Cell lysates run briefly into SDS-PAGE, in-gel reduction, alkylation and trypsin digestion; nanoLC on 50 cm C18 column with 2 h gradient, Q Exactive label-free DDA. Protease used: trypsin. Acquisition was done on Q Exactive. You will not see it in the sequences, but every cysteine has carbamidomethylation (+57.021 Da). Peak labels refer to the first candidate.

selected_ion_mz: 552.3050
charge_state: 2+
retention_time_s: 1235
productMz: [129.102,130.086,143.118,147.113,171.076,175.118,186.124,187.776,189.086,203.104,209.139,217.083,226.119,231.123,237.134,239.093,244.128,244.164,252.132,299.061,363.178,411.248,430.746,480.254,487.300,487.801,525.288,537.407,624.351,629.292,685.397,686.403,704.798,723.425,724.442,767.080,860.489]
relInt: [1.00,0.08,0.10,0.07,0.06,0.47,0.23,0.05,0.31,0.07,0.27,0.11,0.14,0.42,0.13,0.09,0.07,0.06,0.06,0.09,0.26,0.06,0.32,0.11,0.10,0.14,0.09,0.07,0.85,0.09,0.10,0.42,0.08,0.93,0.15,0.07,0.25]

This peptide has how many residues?
The peptide is 9 residues long.

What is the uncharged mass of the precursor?
1102.595 Da. Working: subtract the proton mass 1.00728 from the m/z, then multiply by 2.

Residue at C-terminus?
Arginine, R.

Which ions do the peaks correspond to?
175.12: y1 | 411.25: y3 | 525.29: y4 | 624.35: y5 | 723.43: y6 | 860.49: y7 | 430.75: y7++ | 244.13: b2 | 480.25: b4 | 226.12: b2-H2O | 363.18: b3-H2O | 209.14: internal HV-CO | 237.13: internal HV

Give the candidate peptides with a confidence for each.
{"DKHVVNHVR": 0.99}